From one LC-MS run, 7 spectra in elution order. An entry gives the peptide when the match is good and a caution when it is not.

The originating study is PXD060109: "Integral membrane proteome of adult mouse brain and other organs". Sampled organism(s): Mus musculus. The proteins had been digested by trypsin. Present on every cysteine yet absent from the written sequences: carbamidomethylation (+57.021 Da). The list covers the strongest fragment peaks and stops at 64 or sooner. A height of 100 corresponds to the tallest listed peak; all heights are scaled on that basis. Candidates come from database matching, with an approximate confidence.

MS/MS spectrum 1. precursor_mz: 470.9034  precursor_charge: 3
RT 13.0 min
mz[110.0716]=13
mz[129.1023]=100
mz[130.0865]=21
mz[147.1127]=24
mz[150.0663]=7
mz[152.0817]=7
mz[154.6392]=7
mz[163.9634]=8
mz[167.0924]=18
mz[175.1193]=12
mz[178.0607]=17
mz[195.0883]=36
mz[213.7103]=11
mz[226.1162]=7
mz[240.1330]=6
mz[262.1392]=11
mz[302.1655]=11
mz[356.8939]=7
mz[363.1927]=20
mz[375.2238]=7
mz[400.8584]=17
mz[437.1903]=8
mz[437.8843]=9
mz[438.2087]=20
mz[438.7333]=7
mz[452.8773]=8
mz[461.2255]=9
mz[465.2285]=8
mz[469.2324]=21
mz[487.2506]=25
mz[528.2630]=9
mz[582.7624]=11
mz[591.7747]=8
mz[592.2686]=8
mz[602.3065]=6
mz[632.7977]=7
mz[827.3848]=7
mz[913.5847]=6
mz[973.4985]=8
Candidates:
#1 GHKDPSGNKDLDK (confident, 98%)
PTMs: none | Calculated mass: 1409.6899 Da | Explained intensity: 56% | From protein: Supervillin (Svil, Q8K4L3) | Location: 434-446
Identified fragments: {"imm H": 110.0716, "y1-H2O": 129.1023, "y1-NH3": 130.0865, "y1": 147.1127, "a2": 167.0924, "b2": 195.0883, "y2": 262.1392, "y3": 375.2238, "b4": 438.2087, "b9²⁺": 461.2255, "prec-NH3³⁺": 465.2285, "y9²⁺": 487.2506, "b12²⁺": 632.7977, "y9": 973.4985}

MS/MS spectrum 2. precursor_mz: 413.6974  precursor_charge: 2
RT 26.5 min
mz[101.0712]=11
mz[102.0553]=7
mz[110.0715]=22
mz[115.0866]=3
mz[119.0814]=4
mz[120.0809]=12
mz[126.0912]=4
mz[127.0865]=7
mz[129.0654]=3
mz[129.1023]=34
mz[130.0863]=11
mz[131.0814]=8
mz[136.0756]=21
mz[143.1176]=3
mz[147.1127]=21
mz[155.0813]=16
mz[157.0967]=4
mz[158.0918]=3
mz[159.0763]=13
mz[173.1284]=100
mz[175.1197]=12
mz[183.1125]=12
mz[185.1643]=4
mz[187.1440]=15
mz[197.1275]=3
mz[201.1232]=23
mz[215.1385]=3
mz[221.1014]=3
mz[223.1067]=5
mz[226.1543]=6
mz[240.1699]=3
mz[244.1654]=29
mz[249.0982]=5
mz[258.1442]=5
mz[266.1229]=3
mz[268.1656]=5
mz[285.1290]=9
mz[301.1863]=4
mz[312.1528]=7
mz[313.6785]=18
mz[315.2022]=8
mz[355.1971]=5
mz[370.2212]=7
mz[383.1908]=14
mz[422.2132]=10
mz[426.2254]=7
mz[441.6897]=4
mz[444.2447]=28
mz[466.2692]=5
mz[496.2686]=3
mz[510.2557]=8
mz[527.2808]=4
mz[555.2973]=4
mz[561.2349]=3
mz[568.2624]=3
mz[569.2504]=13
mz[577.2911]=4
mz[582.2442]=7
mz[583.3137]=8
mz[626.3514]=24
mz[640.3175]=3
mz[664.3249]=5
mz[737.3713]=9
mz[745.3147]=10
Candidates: no peptide assigned

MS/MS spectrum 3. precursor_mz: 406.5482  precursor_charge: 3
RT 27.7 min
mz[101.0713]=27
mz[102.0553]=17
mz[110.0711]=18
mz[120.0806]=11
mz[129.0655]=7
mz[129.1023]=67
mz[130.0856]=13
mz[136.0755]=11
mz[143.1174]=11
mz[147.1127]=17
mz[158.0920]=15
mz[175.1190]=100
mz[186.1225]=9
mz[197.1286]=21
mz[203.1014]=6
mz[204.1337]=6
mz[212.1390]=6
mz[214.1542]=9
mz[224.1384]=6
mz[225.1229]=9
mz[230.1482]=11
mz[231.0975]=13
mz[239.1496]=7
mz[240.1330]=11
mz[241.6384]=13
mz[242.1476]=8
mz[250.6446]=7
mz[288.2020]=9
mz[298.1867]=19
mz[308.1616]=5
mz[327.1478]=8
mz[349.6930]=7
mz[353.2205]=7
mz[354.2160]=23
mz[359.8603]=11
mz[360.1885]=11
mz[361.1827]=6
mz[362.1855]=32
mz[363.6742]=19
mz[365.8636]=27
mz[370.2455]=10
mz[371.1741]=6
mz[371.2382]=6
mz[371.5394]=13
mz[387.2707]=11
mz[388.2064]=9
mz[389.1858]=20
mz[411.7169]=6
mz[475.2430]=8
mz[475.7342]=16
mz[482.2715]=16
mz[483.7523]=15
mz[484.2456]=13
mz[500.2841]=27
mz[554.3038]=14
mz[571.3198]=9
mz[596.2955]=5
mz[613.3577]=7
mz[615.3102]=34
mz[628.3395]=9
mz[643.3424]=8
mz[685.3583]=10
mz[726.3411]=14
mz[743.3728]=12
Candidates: none found

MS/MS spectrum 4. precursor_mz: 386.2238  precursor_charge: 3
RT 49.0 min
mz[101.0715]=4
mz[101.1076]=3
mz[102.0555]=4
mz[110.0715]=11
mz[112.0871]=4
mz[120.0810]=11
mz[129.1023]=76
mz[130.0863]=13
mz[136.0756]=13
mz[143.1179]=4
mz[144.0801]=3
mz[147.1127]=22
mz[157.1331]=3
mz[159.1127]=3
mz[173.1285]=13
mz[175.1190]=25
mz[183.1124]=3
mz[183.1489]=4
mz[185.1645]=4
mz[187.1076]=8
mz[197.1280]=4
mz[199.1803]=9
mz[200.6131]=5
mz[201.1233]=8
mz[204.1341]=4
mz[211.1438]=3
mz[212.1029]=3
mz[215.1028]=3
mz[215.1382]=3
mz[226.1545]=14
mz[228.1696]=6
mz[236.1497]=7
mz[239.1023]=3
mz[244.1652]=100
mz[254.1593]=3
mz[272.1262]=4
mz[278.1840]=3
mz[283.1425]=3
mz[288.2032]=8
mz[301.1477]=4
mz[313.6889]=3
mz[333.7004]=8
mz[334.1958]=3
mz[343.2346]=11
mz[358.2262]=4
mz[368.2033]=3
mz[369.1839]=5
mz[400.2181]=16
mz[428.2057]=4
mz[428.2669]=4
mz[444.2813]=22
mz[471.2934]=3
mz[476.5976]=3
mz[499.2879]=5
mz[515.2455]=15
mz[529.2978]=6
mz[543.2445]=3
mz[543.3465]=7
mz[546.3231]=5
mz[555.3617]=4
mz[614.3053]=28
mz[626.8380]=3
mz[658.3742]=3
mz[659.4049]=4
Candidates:
#1 VKGDVDVTVPK (probable, 90%)
#2 VKGDVDVSLPK (unlikely, 5%)
PTMs: none | Calculated mass: 1155.6499 Da | Explained intensity: 61% | From protein: AHNAK nucleoprotein (Ahnak, E9Q616) | Location: 2115-2125
Identified fragments (first sequence): {"imm K": 101.1076, "y1-H2O": 129.1023, "y1-NH3": 130.0863, "y1": 147.1127, "internal VT-CO": 173.1285, "internal VT-H2O": 183.1124, "internal DV-CO": 187.1076, "internal VP": 197.1280, "b4²⁺": 200.6131, "internal VT": 201.1233, "b2-NH3": 211.1438, "internal DV": 215.1028, "y2-H2O": 226.1545, "b2": 228.1696, "y2": 244.1652, "internal GDV": 272.1262, "internal KGD": 301.1477, "y3": 343.2346, "b4": 400.2181, "y4": 444.2813, "a5": 471.2934, "b5": 499.2879, "y10²⁺": 529.2978, "y5": 543.3465, "y6": 658.3742}

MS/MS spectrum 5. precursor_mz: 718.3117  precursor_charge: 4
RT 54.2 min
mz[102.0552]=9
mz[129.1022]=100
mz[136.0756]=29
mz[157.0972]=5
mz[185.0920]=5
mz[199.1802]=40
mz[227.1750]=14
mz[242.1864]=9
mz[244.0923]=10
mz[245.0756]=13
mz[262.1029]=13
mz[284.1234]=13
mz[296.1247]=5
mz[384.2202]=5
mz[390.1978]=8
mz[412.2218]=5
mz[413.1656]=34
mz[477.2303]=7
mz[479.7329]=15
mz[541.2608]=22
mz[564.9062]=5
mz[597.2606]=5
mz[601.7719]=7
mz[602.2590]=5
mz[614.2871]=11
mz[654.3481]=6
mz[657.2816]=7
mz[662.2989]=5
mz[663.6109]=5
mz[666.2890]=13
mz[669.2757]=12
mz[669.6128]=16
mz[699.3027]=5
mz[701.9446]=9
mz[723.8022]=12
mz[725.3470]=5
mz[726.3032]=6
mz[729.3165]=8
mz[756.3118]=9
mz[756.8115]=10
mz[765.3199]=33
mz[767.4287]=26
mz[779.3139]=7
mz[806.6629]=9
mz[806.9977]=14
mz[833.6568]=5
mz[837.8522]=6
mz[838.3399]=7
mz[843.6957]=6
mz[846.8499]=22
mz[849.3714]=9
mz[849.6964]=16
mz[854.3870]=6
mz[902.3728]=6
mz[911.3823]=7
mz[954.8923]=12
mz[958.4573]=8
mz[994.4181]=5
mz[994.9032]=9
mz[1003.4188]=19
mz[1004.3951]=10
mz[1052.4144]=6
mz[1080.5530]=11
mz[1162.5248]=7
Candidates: not identified

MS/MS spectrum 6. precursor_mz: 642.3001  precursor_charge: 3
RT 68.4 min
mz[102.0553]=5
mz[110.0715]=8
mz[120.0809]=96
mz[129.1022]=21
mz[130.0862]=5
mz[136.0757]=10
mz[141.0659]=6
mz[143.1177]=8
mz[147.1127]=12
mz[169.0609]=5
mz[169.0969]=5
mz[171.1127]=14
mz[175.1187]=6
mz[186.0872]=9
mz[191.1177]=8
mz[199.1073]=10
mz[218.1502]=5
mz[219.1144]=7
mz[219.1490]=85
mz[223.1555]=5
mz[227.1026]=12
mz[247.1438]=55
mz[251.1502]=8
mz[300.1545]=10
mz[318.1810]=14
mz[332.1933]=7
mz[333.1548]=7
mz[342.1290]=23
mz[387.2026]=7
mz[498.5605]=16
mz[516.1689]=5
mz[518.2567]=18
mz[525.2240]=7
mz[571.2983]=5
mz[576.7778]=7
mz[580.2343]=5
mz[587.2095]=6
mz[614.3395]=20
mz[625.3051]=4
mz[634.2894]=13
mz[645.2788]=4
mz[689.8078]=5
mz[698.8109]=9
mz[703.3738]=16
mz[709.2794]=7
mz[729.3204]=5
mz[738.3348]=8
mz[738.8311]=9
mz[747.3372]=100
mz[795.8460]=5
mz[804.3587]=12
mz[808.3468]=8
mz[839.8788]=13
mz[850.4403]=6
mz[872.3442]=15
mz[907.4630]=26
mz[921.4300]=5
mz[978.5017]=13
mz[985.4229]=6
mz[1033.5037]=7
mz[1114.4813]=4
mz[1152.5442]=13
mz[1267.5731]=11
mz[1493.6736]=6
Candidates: unidentified

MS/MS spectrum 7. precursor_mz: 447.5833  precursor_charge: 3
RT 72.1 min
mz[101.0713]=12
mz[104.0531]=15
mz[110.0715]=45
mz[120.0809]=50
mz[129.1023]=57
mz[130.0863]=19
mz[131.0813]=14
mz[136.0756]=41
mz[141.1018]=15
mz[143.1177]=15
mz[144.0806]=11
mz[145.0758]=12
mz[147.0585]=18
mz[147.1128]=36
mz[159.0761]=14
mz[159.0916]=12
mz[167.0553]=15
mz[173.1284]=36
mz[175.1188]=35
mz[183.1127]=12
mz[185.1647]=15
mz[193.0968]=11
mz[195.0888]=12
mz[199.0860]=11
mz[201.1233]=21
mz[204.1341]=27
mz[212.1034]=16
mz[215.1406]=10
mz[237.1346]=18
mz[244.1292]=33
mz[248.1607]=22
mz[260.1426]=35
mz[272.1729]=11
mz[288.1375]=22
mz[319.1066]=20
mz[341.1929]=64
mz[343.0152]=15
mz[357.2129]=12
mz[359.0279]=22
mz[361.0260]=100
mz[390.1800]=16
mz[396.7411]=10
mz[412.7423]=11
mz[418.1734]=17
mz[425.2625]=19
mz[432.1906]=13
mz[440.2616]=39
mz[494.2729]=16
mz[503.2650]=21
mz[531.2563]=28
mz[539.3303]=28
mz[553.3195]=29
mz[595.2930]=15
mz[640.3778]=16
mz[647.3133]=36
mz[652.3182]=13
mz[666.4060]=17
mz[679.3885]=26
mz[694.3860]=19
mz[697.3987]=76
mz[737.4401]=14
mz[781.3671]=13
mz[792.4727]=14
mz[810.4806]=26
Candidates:
#1 KMDKTPPWLPK (likely, 65%)
Identified fragments: {"imm M": 104.0531, "y1-H2O": 129.1023, "y1-NH3": 130.0863, "y1": 147.1128, "imm W": 159.0916, "b2": 260.1426, "y4²⁺": 272.1729, "b4": 503.2650, "y5": 640.3778, "y6": 737.4401}